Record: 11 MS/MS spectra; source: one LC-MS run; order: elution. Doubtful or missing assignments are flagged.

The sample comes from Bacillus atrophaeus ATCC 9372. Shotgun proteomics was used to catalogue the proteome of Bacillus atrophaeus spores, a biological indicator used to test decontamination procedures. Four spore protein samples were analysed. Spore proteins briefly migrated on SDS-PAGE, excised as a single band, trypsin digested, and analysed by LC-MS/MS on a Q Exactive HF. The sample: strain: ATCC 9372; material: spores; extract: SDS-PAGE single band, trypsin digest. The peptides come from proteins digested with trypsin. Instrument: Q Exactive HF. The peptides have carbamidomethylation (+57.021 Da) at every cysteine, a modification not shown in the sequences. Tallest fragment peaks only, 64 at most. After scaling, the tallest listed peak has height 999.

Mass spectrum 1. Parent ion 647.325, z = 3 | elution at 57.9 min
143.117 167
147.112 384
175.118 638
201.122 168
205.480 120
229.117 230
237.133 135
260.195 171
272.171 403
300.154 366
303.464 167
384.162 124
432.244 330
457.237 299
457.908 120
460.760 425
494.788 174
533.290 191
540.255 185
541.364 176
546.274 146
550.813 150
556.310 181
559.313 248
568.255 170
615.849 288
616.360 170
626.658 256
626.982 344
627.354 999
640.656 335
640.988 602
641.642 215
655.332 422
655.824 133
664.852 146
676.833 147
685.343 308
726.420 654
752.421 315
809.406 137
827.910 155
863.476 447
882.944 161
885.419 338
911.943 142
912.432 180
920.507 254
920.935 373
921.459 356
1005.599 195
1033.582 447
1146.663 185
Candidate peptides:
#1 VADEGVDLEYGARPLRR + an aluminium ion in place of three protons (+23.958 Da) (site open): 0.90
Source protein: ClpC (BATR1942_19040, A0ABN3ZFB9)
Fragment annotation: a2+ = 143.117; y1+ = 175.118; y8++ = 494.788; y4+ = 541.364; y9++ = 559.313; y10++ = 615.849; precursor-NH3+++ = 641.642; y11-NH3++ = 676.833; y11++ = 685.343; y14++ = 827.910; y15++ = 885.419; y16-H2O++ = 911.943; y16-NH3++ = 912.432; y16++ = 920.935

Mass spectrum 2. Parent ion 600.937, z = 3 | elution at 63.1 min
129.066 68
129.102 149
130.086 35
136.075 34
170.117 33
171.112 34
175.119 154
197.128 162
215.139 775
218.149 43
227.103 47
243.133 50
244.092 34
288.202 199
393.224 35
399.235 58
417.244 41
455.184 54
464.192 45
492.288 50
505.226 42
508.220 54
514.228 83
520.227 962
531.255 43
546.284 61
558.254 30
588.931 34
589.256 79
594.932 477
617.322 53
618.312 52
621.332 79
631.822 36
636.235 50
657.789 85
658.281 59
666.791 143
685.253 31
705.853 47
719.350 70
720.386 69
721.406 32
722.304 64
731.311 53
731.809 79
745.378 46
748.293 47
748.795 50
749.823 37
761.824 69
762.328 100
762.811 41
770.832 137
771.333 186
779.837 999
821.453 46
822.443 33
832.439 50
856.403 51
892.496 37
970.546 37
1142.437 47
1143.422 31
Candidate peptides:
#1 EIPEEYKEQAEELR with a calcium ion in place of two protons (+37.947 Da) (unlocalised): 0.90
Source protein: Elongation factor G (fusA, A0ABN3ZF15)
Fragment annotation: Y immonium = 136.075; y1+ = 175.119; a2+ = 215.139; int PE = 227.103; b2+ = 243.133; y2+ = 288.202; y3-H2O+ = 399.235; y3+ = 417.244; b7-H2O++ = 455.184; b7++ = 464.192; y12+++ = 520.227; y4+ = 546.284; precursor-H2O+++ = 594.932; y5+ = 617.322; y10-H2O++ = 657.789; y10-NH3++ = 658.281; y10++ = 666.791; int PEE[Cation:Ca]YK = 685.253; y11-H2O++ = 722.304; y11++ = 731.311; y11++ isotope = 731.809; y6+ = 745.378; b12-H2O++ = 748.293; b12-NH3++ = 748.795; y12-H2O++ = 770.832; y12-H2O++ isotope = 771.333; y12++ = 779.837

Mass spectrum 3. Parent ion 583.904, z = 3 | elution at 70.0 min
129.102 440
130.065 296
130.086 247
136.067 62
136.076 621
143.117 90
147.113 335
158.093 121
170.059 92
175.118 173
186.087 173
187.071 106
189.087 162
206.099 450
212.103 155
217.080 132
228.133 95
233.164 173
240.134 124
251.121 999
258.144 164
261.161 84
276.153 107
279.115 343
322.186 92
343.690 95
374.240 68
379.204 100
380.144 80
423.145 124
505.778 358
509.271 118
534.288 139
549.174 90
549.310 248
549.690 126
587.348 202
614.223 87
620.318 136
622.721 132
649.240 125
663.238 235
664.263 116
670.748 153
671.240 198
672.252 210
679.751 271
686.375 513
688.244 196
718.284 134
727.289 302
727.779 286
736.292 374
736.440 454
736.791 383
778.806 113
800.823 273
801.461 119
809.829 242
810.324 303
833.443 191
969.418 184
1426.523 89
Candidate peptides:
#1 MFINADDGTEENVEK, carrying a calcium ion in place of two protons (+37.947 Da) at an undetermined site: 0.40
Fragment annotation: y1-H2O+ = 129.102; y2-NH3++ = 130.065; y1-NH3+ = 130.086; y1+ = 147.113; a2+ = 251.121; y2-H2O+ = 258.144; y2+ = 276.153; b2+ = 279.115; y11-NH3++ = 614.223; y11++ = 622.721; y12-H2O++ = 670.748; y12-NH3++ = 671.240; y12++ = 679.751; y13-H2O++ = 727.289; y13-NH3++ = 727.779; y13++ = 736.292; y13++ isotope = 736.791; y14-H2O++ = 800.823; y14++ = 809.829; y14++ isotope = 810.324

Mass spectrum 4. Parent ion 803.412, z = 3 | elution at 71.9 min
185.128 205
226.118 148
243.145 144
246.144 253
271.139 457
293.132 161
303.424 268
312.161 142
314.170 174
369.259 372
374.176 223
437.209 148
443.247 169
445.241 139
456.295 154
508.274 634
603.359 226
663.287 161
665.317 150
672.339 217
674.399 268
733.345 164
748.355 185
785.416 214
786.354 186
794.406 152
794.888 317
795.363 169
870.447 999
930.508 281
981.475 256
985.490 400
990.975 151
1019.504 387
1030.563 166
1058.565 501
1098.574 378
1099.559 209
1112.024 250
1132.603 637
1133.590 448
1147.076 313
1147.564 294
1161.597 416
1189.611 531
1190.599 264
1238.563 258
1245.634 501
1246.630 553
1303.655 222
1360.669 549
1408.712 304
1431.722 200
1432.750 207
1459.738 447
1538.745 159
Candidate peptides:
#1 IAEIGTREDIFYQPQHPYTK isolated at M+2: 0.85
Elemental formula: C110H164N28O33; Cleavages seen: 9 of 19; Source protein: Dipeptide ABC transporter ATP-binding protein (BATR1942_04160, A0ABM5LVV0)
Fragment annotation: b2+ = 185.128; b3+ = 314.170; y4+ = 508.274; y7+ = 870.447; y8-NH3+ = 981.475; b9+ = 985.490; b10+ = 1098.574; y19++ = 1147.076; b11+ = 1245.634; b11+ isotope = 1246.630; b12+ = 1408.712

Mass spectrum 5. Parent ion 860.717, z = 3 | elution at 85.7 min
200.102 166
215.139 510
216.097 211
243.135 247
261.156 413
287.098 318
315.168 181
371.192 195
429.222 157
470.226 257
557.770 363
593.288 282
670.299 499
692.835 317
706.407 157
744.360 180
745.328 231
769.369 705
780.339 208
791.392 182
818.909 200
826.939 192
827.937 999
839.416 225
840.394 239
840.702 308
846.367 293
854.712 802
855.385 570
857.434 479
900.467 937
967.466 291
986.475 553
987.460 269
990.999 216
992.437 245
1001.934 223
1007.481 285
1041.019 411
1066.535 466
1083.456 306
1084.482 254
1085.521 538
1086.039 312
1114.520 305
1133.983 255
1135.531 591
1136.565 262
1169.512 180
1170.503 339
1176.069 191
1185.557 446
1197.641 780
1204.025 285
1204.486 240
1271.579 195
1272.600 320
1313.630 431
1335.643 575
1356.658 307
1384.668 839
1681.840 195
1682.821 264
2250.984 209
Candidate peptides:
#1 ELATYASECAINKVNCSEVLDR with a calcium ion in place of two protons (+37.947 Da); the site is not settled: 0.40
Fragment annotation: a2+ = 215.139; b2+ = 243.135; b13++ = 745.328; y14++ = 839.416; precursor-H2O+++ = 854.712; y8+ = 992.437; y17++ = 1001.934; y18++ = 1083.456; y19++ = 1133.983; y20++ = 1169.512

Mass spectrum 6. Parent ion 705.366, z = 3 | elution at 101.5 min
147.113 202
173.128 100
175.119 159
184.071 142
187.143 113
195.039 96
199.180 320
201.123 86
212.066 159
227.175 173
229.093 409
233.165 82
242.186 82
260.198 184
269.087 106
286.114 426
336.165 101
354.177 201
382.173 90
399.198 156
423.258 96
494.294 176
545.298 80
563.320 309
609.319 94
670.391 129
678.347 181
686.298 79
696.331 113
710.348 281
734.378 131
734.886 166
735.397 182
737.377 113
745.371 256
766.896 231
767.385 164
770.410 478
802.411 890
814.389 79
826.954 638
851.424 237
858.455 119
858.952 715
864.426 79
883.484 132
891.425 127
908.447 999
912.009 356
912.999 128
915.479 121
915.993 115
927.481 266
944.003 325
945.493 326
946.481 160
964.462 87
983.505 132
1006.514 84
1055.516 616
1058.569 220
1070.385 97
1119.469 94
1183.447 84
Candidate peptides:
#1 LKSTDEALSLFGNQDAYLK isolated at M+1: 0.99
Elemental formula: C94H149N23O32; Cleavages seen: 14 of 18; Source protein: PhoH-like protein (BATR1942_10980, A0ABN3ZC73)
Fragment annotation: y1+ = 147.113; b2+ = 242.186; y2+ = 260.198; y3+ = 423.258; y4+ = 494.294; b5+ = 545.298; y5+ = 609.319; y6+ = 737.377; b7+ = 745.371; y7+ = 851.424; b8+ = 858.455; y8-NH3+ = 891.425; y8+ = 908.447; b9-H2O+ = 927.481; b9+ = 945.493; y9+ = 1055.516; b10+ = 1058.569

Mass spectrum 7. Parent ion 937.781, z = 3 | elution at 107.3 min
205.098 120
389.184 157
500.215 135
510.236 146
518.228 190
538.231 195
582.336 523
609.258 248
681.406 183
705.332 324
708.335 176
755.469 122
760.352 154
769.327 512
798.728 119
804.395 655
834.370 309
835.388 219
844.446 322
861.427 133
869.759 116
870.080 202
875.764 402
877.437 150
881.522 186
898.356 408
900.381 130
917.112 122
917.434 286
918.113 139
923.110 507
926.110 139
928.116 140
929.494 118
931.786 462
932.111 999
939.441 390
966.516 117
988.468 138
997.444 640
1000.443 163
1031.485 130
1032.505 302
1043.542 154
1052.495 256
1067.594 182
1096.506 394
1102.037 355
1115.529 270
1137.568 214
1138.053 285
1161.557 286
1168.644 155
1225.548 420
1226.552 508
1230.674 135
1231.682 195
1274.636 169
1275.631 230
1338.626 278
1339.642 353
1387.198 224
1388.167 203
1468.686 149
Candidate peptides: no reliable match

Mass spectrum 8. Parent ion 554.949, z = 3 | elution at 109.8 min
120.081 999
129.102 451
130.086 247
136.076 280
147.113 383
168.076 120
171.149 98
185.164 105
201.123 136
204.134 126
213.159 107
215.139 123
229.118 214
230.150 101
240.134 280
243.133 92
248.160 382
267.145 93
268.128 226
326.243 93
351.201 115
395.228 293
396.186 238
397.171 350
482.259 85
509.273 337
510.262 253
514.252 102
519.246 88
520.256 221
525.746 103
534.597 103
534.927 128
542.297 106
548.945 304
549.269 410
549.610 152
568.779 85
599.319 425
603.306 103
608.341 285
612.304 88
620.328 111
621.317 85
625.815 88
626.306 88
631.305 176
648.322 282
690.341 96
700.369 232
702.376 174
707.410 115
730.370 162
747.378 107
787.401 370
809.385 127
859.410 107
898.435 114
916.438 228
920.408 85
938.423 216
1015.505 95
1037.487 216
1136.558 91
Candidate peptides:
#1 QGVEIVVESTGFFTK + a sodium ion in place of a proton (+21.982 Da) (site open): 0.90
Source protein: Glyceraldehyde-3-phosphate dehydrogenase (BATR1942_14955, A0ABM5M1G9)
Fragment annotation: F immonium = 120.081; y1-H2O+ = 129.102; y1-NH3+ = 130.086; y1+ = 147.113; b2-H2O+ = 168.076; int IV-CO = 185.164; int VE-CO = 201.123; int IV = 213.159; int EI-CO = 215.139; int VE = 229.118; y2-H2O+ = 230.150; int EI = 243.133; y2+ = 248.160; b3-H2O+ = 267.145; b3-NH3+ = 268.128; y3+ = 395.228; b4-H2O+ = 396.186; b4-NH3+ = 397.171; b5-H2O+ = 509.273; y9++ = 519.246; y4+ = 542.297; precursor-H2O+++ = 548.945; precursor-NH3+++ = 549.269; y10++ = 568.779; y5+ = 599.319; b6-H2O+ = 608.341; y6+ = 700.369; b7-H2O+ = 707.410; y13-H2O++ = 730.370; y7+ = 787.401; b8-NH3+ = 859.410; y8-H2O+ = 920.408; y8+ = 938.423; y9+ = 1037.487; y10+ = 1136.558

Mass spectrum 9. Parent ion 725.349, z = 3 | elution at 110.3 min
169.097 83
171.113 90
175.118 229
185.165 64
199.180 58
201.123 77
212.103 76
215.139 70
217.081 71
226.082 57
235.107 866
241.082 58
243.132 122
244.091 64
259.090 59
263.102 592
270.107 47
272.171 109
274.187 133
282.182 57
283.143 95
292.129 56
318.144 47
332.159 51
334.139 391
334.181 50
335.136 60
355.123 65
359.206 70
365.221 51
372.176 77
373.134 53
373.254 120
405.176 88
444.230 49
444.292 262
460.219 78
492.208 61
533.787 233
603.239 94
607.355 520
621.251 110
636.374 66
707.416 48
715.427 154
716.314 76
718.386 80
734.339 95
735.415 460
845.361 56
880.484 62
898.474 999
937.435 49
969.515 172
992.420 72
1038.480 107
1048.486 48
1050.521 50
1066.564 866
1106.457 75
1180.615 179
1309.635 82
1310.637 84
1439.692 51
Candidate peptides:
#1 DFAASELEENPAYQYAVVR isolated at M+2: 0.99
Elemental formula: C97H142N24O33; Cleavages seen: 16 of 18; Source protein: Glucose-6-phosphate isomerase (pgi, A0ABM5M0D8)
Fragment annotation: int PA = 169.097; int AV = 171.113; y1+ = 175.118; int NP = 212.103; int EL-CO = 215.139; int SE = 217.081; int EN-H2O = 226.082; a2+ = 235.107; int EE-H2O = 241.082; int EL = 243.132; int EN = 244.091; int EE = 259.090; b2+ = 263.102; y2+ = 274.187; int YQ = 292.129; int PAY = 332.159; b3+ = 334.139; int EEN-H2O = 355.123; int ELE = 372.176; int EEN = 373.134; y3+ = 373.254; b4+ = 405.176; y4+ = 444.292; int PAYQ = 460.219; b5+ = 492.208; y9++ = 533.787; b6-H2O+ = 603.239; y5+ = 607.355; b6+ = 621.251; y6-NH3+ = 718.386; b7+ = 734.339; y6+ = 735.415; b8-H2O+ = 845.361; y7+ = 898.474; y8+ = 969.515; b9+ = 992.420; y9+ = 1066.564; b10+ = 1106.457; y10+ = 1180.615

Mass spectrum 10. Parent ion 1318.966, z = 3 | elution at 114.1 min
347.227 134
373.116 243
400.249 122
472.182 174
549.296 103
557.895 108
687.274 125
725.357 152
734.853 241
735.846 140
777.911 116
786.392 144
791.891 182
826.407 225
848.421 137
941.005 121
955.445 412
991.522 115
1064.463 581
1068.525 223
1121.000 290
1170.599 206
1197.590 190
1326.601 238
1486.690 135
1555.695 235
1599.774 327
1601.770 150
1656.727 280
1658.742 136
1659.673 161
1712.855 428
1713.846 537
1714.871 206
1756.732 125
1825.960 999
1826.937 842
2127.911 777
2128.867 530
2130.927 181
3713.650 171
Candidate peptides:
#1 SVNELAGTLERNDSIILPCDVTNDEEIETCFASIK isolated at M+2: 0.90
Elemental formula: C166H270N44O63S2; Cleavages seen: 14 of 34; Source protein: Enoyl-[acyl-carrier-protein] reductase [NADH] (BATR1942_03505, A0ABN3Z797)
Fragment annotation: y3+ = 347.227; int PCD = 373.116; y4-H2O+ = 400.249; int PCDV = 472.182; int PCDVTN = 687.274; y6+ = 725.357; b14-H2O++ = 734.853; b15-NH3++ = 791.891; y7+ = 826.407; b16-NH3++ = 848.421; y8+ = 955.445; y18++ = 1064.463; y9+ = 1068.525; y19++ = 1121.000; b11+ = 1170.599; y10+ = 1197.590; y11+ = 1326.601; b14+ = 1486.690; y13+ = 1555.695; b15+ = 1599.774; y14+ = 1656.727; b16+ = 1712.855; b16+ isotope = 1713.846; b17+ = 1825.960; y18+ = 2127.911

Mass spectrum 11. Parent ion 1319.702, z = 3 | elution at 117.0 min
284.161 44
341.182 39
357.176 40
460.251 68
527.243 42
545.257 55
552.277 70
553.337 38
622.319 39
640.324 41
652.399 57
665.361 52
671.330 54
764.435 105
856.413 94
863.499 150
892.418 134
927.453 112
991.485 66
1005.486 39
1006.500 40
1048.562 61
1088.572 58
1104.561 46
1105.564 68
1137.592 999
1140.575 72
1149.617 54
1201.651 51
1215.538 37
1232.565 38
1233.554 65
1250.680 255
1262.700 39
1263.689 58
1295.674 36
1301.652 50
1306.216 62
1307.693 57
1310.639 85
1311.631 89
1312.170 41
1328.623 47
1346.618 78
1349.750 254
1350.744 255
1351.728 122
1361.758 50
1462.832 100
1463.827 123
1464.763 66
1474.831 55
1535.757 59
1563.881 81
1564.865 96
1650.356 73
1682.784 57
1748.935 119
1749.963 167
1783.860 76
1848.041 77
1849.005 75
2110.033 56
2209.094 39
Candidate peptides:
#1 TTVNEITETN[Deamidated]EIPNPDKLVVGQTIVIPIAGQFYDVK: 0.75
Fragment annotation: b3-H2O+ = 284.161; int PDK = 341.182; int NEI = 357.176; b5-H2O+ = 527.243; b5+ = 545.257; int PNPDK = 552.277; b6-H2O+ = 640.324; int PDKLVV = 652.399; int PNPDKL = 665.361; y5+ = 671.330; y7+ = 856.413; y8+ = 927.453; y10+ = 1137.592; b11-H2O+ = 1215.538; b11+ = 1233.554; y11+ = 1250.680; b24-H2O++ = 1295.674; y24++ = 1306.216; b12-H2O+ = 1328.623; b12+ = 1346.618; y12+ = 1349.750; y12+ isotope = 1350.744; y13+ = 1462.832; y13+ isotope = 1463.827; y14+ = 1563.881; y30++ = 1650.356; y16+ = 1748.935; y17+ = 1848.041; b19+ = 2110.033; b20+ = 2209.094